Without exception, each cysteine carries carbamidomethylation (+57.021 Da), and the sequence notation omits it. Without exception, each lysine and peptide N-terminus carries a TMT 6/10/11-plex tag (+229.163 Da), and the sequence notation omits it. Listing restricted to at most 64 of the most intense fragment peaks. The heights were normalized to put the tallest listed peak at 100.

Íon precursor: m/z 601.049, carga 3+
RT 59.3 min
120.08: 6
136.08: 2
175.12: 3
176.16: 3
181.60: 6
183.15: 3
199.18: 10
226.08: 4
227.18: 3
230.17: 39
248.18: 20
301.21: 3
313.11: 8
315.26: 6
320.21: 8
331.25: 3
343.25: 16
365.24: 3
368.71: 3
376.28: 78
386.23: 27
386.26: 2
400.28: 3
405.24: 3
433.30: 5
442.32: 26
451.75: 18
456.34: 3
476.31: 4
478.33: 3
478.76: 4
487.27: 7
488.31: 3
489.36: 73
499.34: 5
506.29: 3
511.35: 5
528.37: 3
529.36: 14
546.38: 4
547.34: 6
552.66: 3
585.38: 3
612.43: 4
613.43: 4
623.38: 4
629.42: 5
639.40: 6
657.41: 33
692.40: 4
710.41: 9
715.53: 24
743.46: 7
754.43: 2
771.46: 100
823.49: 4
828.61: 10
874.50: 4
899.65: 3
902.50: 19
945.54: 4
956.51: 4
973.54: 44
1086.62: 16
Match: LVSQNMALILLK (confidence 0.99)
PTMs: only the fixed ones; Monoisotopic mass: 1800.1313 Da; Cleavages seen: 10 of 11; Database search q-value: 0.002; Neutral mass: 1800.125 Da; Residues the ladder does not order: none
Peak labels: 199.18 [int(LI-CO)], 227.18 [int(LI)], 230.17 [cleaved tag], 315.26 [a1+], 343.25 [b1+], 376.28 [y1+], 442.32 [b2+], 489.36 [y2+], 511.35 [b3-H2O+], 529.36 [b3+], 629.42 [a4+], 639.40 [b4-H2O+], 657.41 [b4+], 715.53 [y4+], 743.46 [a5+], 754.43 [b5-NH3+], 771.46 [b5+], 828.61 [y5+], 874.50 [a6+], 899.65 [y6+], 902.50 [b6+], 945.54 [a7+], 956.51 [b7-NH3+], 973.54 [b7+], 1086.62 [b8+]

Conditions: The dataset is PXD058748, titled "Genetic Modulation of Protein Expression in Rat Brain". Organism of origin: Rattus norvegicus. Recorded for this sample: material: whole brain. Proteolysis: trypsin. Recorded with HCD fragmentation (instrument: Orbitrap Fusion).